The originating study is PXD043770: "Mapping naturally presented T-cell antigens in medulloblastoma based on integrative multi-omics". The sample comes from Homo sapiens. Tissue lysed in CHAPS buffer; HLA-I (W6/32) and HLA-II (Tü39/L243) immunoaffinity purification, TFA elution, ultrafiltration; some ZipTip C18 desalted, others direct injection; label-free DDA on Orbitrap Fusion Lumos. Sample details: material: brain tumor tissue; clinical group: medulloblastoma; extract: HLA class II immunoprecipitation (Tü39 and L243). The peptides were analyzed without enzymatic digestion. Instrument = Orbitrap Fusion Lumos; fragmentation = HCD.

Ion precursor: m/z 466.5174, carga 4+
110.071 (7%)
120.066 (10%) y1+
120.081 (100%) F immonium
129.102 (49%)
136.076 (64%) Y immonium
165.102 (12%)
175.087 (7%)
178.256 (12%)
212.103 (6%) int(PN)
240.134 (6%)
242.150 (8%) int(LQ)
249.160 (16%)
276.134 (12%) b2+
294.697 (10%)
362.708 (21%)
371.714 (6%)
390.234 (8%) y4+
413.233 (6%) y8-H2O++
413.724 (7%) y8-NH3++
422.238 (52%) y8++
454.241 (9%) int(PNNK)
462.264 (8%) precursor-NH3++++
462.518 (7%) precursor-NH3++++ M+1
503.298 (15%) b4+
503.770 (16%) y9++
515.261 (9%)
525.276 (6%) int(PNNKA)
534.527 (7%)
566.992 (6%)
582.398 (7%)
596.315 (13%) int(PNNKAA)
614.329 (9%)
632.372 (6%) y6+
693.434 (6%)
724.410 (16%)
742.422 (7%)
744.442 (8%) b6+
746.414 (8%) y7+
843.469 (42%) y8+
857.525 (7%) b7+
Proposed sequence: FQKVLQLYPNNKAAKT
How sure: 99%
Modified residues: none
Precursor mass error: -0.5 ppm
Share of listed intensity explained: 66%
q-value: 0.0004